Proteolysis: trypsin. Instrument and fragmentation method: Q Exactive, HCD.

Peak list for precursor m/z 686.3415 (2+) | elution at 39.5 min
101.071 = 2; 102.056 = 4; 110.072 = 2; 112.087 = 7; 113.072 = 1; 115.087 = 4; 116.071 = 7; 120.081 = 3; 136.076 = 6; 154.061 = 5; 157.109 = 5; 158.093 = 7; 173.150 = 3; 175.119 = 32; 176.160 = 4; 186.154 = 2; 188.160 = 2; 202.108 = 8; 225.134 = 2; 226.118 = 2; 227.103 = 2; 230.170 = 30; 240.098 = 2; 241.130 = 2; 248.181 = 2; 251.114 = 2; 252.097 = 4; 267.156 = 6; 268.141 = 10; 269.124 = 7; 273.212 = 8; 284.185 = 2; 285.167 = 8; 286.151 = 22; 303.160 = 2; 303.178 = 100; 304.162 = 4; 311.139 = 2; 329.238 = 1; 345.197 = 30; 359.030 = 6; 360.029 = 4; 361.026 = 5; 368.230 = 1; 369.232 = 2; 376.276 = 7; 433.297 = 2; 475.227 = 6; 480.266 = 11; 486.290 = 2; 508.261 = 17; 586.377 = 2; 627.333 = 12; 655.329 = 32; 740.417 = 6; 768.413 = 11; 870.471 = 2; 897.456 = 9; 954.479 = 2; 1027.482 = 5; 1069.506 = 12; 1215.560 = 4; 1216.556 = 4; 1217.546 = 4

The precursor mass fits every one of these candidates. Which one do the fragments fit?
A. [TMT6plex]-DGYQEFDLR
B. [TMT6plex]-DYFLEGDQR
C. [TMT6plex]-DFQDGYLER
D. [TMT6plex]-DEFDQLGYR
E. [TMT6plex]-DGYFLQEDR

B, peptide [TMT6plex]-DYFLEGDQR. Match counts for b and y ions: 3 for A, 11 for B, 4 for C, 3 for D and 3 for E.

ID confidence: 99%
Labelled peaks: {"Imm-Q": 101.07, "Imm-E": 102.06, "Imm-R-17": 112.09, "Imm-F": 120.08, "Imm-Y": 136.08, "y1-18": 157.11, "y1-17": 158.09, "y1": 175.12, "tag ion": 230.17, "y2-18": 285.17, "y2-17": 286.15, "y2": 303.18, "YF internal": 311.14, "b1": 345.20, "y4": 475.23, "a2": 480.27, "b2": 508.26, "a3": 627.33, "b3": 655.33, "a4": 740.42, "b4": 768.41, "b5": 897.46, "b6": 954.48, "y8": 1027.48, "b7": 1069.51}